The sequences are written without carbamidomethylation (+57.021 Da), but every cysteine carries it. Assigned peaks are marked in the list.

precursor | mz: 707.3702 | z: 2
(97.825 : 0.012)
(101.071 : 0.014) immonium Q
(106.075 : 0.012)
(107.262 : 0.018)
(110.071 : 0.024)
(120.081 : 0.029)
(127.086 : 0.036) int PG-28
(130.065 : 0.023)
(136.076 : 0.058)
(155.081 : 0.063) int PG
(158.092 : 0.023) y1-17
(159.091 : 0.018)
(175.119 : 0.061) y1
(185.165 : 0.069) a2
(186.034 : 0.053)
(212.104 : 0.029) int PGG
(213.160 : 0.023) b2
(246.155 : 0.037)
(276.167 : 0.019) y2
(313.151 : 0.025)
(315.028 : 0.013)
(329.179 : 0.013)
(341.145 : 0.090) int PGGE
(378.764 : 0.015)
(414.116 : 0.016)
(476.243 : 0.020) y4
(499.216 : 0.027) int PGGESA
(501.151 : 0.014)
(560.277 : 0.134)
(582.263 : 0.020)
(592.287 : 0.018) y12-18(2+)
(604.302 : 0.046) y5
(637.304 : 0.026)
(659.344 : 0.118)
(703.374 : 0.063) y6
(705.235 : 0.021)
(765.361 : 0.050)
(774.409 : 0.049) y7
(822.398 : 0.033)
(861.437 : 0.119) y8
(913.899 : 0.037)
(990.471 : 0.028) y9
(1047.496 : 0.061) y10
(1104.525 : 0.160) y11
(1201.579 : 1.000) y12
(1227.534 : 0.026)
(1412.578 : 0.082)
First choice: LVPGGESAVQEATR
How sure: very high
Mods: none
Formula: C59H100N18O22
Calculated mass: 1412.7260 Da
Precursor mass error: -0.1 ppm
Intensity explained: 68%
Bond coverage: 11 of 13
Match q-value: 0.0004
Precursor neutral mass: 1412.726 Da
Order taken from the database: L1-V2, E11-A12

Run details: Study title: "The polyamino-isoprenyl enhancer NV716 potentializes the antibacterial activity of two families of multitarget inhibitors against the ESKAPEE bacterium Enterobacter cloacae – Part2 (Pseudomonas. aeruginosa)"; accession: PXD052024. The biological material was derived from Pseudomonas aeruginosa BWHPSA046. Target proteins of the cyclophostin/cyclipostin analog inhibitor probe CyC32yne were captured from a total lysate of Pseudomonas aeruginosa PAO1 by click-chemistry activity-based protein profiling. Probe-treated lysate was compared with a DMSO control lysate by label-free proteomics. Recorded for this sample: strain: PAO1; material: total cell lysate; extract: streptavidin enrichment of desthiobiotin-clicked proteins. The digestion used trypsin. The spectra were recorded on Q Exactive Plus. Fragment peaks have been charge-reduced to 1+ wherever their charge could be determined.